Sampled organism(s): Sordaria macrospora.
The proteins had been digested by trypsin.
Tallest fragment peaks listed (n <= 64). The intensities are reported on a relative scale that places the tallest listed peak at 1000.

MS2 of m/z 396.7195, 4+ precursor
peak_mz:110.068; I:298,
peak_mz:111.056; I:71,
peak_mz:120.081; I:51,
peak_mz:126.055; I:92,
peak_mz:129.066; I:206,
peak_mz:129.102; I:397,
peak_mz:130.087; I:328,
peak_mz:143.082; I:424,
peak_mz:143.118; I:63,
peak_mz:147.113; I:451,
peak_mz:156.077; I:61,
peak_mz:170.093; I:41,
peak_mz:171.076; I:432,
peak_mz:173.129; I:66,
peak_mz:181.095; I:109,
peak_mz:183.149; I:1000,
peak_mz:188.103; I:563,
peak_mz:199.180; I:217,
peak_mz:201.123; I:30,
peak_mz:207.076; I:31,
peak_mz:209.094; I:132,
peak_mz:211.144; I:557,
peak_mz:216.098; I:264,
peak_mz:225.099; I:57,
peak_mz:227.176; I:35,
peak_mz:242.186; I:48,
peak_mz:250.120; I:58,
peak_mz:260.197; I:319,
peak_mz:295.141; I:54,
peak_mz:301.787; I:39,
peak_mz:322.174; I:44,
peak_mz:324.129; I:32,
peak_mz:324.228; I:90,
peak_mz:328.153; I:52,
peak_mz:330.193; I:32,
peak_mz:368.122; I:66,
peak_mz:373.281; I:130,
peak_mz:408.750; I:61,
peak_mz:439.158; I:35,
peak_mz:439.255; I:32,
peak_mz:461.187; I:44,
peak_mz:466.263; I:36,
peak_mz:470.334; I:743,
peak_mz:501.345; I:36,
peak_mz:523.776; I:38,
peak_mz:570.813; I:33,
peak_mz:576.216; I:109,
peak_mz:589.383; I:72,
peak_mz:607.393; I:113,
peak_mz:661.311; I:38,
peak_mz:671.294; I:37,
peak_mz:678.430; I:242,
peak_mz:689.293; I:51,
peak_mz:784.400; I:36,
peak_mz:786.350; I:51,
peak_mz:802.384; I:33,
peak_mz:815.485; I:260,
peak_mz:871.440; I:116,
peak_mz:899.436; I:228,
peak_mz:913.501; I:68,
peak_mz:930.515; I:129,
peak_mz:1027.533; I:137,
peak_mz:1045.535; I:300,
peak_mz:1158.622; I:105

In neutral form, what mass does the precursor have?
The neutral mass is 1582.849 Da, from (m/z − 1.00728) × 4.

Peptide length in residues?
The peptide has 14 residues.

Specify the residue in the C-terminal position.
K = lysine.

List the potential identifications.
NTPIIDN[Deamidated]HAHPLLK [0.99]

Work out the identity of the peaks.
int. PI-CO	183.149
y4	470.334
a2	188.103
int. PI	211.144
y1	147.113
y1-H2O	129.102
y1-NH3	130.087
y2	260.197
y9	1045.535
b2	216.098
y7	815.485
y6	678.430
int. II-CO	199.180
y9-H2O	1027.533
y3	373.281
y8	930.515
y5	607.393
y10	1158.622
int. PII	324.228
int. DN[Deamidated]H	368.122
b3-H2O	295.141
y2-H2O	242.186
int. N[Deamidated]HAH	461.187
int. II	227.176
int. DN[Deamidated]HA	439.158
y10-H2O++	570.813
int. N[Deamidated]HA	324.129
int. PIID	439.255

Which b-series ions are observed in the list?
b2.

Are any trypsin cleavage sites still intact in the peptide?
It has none.